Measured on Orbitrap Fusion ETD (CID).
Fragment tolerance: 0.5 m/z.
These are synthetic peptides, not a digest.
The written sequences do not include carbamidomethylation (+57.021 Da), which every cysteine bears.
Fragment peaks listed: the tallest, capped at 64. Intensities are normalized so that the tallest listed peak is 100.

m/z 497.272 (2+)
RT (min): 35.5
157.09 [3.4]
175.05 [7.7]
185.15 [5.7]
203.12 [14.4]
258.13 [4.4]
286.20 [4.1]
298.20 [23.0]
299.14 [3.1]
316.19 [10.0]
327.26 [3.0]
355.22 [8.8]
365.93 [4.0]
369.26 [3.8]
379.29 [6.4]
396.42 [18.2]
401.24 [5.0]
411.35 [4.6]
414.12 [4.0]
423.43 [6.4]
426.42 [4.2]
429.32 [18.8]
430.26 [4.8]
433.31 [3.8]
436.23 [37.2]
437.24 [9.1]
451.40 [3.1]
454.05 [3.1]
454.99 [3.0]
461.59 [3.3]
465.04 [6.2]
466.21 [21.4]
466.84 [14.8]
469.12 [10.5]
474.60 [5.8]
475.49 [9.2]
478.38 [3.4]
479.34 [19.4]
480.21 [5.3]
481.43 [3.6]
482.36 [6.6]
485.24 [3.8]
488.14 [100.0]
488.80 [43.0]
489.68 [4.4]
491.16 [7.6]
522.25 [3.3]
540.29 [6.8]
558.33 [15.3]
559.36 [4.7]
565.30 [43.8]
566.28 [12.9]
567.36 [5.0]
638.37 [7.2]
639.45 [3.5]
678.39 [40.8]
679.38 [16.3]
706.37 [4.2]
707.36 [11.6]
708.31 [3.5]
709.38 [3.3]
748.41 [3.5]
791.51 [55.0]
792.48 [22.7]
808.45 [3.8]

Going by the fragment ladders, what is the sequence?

Precursor m/z = 497.272, charge = 2+, neutral mass = 992.529 Da.

y ions in order from the C-terminus, measured from water plus a proton (19.018):
y? 379.29: +360.27 = residues not identified by this step
y? 436.23: +56.94 = G
y? 565.30: +129.07 = E
y? 678.39: +113.09 = L/I
y? 791.51: +113.12 = L/I
From the final y ion to the whole peptide (MH+): 202.03 = a gap that may be A + M, or D + S, or T + T (this step gives no order)

Take a proton (1.007) as the start and read the b series from the N-terminus:
b2 203.12: +202.11 = a gap that may be A + M, or D + S, or T + T (this step gives no order)
b3 316.19: +113.07 = L/I
b4 429.32: +113.13 = L/I
b5 558.33: +129.01 = E

Reading, N- to C-terminus: [gap 202.11]LLEG[gap 360.27] (unresolved stretches are given as masses). Each L may be isoleucine.

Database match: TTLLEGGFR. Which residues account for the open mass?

202.11 = TT (calculated 202.095)
360.27 = GFR (calculated 360.191)
The whole peptide comes to 992.529 Da, against 992.529 measured.

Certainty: 99%
Ion assignments:
y1-H2O	157.09
b2-H2O	185.15
b2	203.12
b3-H2O	298.20
b3	316.19
y3	379.29
y7++	396.42
b4-H2O	411.35
b4	429.32
b4 isotope	430.26
y4	436.23
y4 isotope	437.24
p-H2O++	488.14
b5-H2O	540.29
b5	558.33
b5 isotope	559.36
y5	565.30
y5 isotope	566.28
y6	678.39
y6 isotope	679.38
y7	791.51
y7 isotope	792.48